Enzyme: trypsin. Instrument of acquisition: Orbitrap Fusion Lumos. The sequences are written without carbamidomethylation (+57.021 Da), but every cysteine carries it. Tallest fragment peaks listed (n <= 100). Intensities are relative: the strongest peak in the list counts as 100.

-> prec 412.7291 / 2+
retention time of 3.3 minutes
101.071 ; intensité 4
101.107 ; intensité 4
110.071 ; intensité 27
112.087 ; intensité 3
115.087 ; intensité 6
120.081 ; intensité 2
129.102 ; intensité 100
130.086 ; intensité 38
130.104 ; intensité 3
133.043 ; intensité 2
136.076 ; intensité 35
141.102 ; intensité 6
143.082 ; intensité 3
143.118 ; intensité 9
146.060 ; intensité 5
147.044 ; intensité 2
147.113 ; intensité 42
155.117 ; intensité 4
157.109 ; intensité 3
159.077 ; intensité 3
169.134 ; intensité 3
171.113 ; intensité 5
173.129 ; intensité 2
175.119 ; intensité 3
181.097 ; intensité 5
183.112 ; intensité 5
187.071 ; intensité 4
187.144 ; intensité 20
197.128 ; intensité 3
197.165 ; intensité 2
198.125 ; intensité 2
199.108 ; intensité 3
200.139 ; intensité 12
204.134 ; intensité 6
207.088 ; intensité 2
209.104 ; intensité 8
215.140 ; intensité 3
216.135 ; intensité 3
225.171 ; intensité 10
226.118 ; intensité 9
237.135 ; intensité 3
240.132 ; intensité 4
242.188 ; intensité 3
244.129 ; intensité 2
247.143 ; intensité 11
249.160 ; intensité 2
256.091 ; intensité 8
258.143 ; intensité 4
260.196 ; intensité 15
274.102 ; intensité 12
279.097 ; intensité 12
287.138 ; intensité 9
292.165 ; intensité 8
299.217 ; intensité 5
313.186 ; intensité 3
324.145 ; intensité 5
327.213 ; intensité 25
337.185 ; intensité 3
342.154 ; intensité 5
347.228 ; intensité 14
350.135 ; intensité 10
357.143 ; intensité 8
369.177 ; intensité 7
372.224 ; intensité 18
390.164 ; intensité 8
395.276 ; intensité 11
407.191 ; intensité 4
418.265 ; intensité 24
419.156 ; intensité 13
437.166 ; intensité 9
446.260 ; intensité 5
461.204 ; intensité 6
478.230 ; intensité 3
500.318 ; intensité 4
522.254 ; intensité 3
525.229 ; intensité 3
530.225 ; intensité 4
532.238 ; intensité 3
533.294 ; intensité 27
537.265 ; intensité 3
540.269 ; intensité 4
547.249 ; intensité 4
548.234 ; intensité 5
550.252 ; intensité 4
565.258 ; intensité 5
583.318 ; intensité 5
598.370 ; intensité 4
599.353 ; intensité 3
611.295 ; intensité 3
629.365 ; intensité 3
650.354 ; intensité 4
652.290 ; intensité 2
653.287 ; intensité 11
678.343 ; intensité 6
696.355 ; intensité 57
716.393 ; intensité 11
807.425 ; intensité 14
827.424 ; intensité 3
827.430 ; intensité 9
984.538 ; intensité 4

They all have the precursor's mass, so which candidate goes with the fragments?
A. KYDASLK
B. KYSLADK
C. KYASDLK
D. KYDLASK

Option A.

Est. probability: 0.99
What each peak is: 101.107 = a1; 129.102 = y1-H2O; 130.086 = y1-NH3; 130.104 = y1-H2O+i; 136.076 = immonium Y; 147.113 = y1; 256.091 = internal-DAS-H2O; 258.143 = y5-H2O^2; 260.196 = y2; 274.102 = internal-DAS; 292.165 = b2; 347.228 = y3; 350.135 = internal-YDA; 390.164 = b3-NH3; 407.191 = b3; 418.265 = y4; 437.166 = internal-YDAS; 461.204 = b4-NH3; 478.230 = b4; 533.294 = y5; 537.265 = a5; 547.249 = b5-H2O; 548.234 = b5-NH3; 565.258 = b5; 678.343 = b6; 696.355 = y6